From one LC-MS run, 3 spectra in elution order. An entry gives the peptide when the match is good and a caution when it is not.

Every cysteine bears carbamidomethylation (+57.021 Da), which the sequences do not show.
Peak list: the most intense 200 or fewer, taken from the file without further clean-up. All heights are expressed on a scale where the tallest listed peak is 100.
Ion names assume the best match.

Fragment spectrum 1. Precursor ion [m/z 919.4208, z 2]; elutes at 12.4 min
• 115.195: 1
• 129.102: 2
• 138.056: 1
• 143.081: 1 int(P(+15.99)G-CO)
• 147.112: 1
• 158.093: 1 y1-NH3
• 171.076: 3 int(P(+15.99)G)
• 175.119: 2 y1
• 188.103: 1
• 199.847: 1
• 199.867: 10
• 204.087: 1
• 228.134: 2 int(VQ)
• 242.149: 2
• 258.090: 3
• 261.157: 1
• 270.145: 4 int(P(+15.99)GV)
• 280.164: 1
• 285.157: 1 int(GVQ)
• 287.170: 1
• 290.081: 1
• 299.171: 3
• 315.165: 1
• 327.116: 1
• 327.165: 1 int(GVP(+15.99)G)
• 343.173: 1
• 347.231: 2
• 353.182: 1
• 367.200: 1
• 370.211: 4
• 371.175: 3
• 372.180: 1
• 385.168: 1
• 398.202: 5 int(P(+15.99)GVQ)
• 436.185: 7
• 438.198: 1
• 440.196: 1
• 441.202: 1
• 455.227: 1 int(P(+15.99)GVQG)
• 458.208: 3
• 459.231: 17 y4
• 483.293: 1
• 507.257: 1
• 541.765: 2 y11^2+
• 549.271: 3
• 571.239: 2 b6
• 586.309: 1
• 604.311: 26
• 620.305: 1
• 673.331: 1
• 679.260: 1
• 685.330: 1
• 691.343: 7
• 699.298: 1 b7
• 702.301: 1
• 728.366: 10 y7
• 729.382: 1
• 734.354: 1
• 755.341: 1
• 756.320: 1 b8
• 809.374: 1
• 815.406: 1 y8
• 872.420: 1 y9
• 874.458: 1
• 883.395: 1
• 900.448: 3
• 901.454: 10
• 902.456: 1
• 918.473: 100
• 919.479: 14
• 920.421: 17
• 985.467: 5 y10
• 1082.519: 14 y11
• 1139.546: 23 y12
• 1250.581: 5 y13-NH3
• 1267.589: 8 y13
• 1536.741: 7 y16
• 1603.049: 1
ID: DGEP(+15.99)GVQGPP(+15.99)GSP(+15.99)GVP(+15.99)GNR
Confidence in the match: moderate, 70%

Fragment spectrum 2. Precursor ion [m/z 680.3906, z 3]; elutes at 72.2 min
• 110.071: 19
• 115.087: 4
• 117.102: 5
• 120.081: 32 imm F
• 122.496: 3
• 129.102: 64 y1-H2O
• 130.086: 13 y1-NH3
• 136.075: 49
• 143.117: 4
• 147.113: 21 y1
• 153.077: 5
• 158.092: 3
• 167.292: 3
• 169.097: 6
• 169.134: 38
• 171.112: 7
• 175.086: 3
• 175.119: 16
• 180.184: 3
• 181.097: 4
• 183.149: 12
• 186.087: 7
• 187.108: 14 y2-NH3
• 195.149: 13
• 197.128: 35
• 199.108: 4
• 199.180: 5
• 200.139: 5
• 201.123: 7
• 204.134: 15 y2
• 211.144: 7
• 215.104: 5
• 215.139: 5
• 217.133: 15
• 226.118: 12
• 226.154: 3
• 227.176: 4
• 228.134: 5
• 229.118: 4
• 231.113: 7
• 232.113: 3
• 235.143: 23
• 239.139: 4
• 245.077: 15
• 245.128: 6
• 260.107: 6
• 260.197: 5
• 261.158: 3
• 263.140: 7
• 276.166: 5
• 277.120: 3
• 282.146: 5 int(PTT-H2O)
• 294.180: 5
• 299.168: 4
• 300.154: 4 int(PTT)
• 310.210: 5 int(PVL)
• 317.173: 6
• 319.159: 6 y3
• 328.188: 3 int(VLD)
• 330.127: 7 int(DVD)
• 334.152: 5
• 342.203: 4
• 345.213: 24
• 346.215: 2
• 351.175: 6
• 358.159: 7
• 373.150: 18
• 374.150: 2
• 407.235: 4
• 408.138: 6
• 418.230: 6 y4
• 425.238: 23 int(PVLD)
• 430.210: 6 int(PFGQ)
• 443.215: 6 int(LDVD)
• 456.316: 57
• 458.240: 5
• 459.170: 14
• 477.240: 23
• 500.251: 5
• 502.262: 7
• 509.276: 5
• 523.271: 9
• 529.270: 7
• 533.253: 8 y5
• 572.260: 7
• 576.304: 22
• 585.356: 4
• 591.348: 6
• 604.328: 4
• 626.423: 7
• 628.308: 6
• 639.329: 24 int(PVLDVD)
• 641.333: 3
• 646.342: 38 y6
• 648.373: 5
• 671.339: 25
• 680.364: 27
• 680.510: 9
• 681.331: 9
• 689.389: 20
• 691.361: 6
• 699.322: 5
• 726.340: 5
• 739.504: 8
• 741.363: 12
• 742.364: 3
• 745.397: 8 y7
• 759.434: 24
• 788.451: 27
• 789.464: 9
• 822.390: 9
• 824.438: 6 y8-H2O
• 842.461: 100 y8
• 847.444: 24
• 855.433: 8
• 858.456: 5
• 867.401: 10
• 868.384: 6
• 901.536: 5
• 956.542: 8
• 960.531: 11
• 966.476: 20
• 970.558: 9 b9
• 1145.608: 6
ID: KIKPTTPFGQVPVLDVDGK
Confidence in the match: very strong, 99%

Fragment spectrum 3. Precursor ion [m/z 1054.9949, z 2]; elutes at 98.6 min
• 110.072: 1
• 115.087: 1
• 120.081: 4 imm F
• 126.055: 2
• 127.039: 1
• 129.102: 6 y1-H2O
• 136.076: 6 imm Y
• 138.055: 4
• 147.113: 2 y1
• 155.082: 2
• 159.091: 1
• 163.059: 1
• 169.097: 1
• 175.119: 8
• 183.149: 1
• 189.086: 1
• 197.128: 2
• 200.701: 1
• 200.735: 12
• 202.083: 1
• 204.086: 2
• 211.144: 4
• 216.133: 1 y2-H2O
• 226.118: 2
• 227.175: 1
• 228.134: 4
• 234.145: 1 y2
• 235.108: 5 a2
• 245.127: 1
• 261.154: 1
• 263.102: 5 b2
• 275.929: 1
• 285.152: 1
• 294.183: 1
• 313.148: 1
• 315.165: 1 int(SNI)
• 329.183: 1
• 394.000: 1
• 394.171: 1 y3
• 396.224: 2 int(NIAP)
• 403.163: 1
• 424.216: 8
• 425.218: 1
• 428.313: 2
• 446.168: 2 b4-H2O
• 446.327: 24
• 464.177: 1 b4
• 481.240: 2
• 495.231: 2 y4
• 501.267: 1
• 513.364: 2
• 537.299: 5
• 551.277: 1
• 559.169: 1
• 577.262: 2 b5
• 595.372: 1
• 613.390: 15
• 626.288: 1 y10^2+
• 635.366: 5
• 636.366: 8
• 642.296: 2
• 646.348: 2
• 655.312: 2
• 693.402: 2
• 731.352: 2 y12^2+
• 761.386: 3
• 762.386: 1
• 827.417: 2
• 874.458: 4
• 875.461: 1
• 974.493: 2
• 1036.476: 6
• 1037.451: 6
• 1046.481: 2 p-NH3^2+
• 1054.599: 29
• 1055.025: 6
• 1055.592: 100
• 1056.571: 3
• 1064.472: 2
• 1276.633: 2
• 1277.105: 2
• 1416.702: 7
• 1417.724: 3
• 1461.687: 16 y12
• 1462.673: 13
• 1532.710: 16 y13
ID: DFSNIAPITLLYEDTCSK plus a sodium ion in place of a proton (+21.982 Da), site not determined
Confidence in the match: strong, 90%

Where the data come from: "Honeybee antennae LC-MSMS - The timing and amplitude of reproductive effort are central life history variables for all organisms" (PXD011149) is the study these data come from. The sample derives from Apis mellifera. Enzyme: trypsin. MS/MS acquired on Q Exactive.